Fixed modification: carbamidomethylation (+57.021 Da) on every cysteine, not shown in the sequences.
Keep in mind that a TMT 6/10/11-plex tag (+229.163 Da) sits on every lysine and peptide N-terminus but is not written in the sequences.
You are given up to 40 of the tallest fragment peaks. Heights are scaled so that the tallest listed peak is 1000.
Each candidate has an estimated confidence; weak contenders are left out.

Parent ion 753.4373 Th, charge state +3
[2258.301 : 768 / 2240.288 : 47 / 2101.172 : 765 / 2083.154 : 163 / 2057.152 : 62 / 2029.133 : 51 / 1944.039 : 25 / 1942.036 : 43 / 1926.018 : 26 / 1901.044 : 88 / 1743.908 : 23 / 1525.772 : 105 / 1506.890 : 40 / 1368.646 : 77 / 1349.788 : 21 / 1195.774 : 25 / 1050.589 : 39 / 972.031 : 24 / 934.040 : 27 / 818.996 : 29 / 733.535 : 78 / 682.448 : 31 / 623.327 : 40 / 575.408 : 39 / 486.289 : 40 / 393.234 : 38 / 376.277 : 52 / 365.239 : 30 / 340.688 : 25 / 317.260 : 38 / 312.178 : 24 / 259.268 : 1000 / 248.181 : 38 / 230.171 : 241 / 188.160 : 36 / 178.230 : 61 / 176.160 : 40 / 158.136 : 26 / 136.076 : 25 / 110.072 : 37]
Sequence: YTEQGPVGLLTDKK + a sodium ion in place of a proton (+21.982 Da) (site open) - 0.40
Fragment annotation: 136.076 imm. Y; 230.171 intact tag; 365.239 a1; 376.277 y1; 393.234 b1; 623.327 b3; 733.535 y2; 1525.772 b12; 2258.301 parent

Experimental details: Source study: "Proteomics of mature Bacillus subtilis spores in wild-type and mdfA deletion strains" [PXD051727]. The biological material was derived from Bacillus subtilis PY79. Proteins were digested with trypsin. Which instrument? Orbitrap Fusion.